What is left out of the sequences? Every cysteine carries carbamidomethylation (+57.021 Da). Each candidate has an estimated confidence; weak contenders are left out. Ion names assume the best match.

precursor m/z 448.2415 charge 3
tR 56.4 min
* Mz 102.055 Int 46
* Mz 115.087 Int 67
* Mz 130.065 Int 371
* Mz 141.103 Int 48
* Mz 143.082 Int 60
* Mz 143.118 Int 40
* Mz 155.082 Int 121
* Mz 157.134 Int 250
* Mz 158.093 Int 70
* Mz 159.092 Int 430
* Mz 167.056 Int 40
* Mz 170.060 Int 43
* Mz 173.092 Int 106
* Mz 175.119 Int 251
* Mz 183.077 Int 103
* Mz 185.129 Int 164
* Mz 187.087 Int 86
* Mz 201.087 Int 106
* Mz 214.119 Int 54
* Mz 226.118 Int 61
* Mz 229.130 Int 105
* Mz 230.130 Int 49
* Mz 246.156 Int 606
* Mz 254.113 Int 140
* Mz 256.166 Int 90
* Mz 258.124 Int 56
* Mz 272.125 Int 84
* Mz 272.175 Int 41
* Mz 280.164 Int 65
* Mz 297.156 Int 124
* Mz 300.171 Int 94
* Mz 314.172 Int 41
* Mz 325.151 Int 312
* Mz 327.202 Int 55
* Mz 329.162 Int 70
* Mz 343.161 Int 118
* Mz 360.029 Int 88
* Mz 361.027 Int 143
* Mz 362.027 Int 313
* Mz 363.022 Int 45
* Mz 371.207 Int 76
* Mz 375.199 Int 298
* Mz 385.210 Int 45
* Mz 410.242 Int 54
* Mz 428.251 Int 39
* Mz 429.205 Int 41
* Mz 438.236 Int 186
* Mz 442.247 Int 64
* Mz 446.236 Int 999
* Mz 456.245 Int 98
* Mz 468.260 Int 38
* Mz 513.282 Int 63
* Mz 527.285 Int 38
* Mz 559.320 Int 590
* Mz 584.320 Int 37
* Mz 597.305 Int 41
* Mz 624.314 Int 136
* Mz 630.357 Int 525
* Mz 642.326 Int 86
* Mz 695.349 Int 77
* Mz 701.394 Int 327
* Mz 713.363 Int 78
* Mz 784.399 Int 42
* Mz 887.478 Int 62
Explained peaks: 175.119 [y1], 246.156 [y2], 375.199 [y3], 446.236 [y4], 559.320 [y5], 280.164 [y5^2], 630.357 [y6], 701.394 [y7], 887.478 [y8], 201.087 [b2], 272.125 [b3], 343.161 [b4], 456.245 [b5], 642.326 [b6], 713.363 [b7], 784.399 [b8], 158.093 [y1-NH3], 229.130 [y2-NH3], 429.205 [y4-NH3], 183.077 [b2-H2O], 254.113 [b3-H2O], 325.151 [b4-H2O], 438.236 [b5-H2O], 624.314 [b6-H2O], 695.349 [b7-H2O], 102.055 [a1], 173.092 [a2], 428.251 [a5], 115.087 [internal AA-CO], 143.082 [internal AA], 157.134 [internal AL-CO], 185.129 [internal AL], 214.119 [internal AAA], 230.130 [internal WA-CO], 256.166 [internal AAL], 258.124 [internal WA], 272.175 [internal LW-CO], 300.171 [internal LW], 314.172 [internal LAE], 327.202 [internal AAAL], 329.162 [internal WAA], 371.207 [internal ALW], 385.210 [internal ALAE], 442.247 [internal AALW], 159.092 [W immonium]
Candidate peptides:
- EAAALWAALAEAR, probability 99%
Modifications: none
Formula: C60H95N17O18
Theoretical neutral mass: 1341.7041 Da
Mass error: -1.1 ppm
Share of listed intensity explained: 80%
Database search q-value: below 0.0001
From protein: Hydrolase (FRAAL6032, Q0RD18)
Position in protein: 386-398
Taxon: Frankia alni
Measured neutral mass: 1341.703 Da
Order not fixed by the main ion series: E1-A2

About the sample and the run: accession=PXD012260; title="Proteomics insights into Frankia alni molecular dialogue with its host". In terms of species, the sample is from Frankia alni ACN14a. Sample details: strain: ACN14a. The protease here was trypsin. Analysis was carried out on Q Exactive.